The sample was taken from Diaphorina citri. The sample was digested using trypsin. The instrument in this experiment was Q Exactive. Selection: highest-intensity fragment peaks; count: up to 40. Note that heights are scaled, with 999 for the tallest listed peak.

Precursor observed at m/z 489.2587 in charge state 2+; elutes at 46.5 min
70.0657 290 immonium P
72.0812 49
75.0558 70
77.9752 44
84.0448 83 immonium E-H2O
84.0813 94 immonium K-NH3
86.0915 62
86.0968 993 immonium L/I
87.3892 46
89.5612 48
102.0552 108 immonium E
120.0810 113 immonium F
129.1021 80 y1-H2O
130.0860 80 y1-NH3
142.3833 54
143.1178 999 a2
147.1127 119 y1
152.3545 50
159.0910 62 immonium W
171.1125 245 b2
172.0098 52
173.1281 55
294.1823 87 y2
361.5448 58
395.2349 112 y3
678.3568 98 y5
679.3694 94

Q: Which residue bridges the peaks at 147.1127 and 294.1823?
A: The residue matching the gap of 147.0696 is phenylalanine (F), residue mass 147.0684.

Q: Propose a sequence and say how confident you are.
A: GIEPWTFK
Match probability: 99%

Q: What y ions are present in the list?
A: y1, y2, y3 and y5.

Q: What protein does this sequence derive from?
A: Electron transfer flavoprotein-ubiquinone oxidoreductase (LOC108252120, A0A3Q0IT54), residues 183 to 190.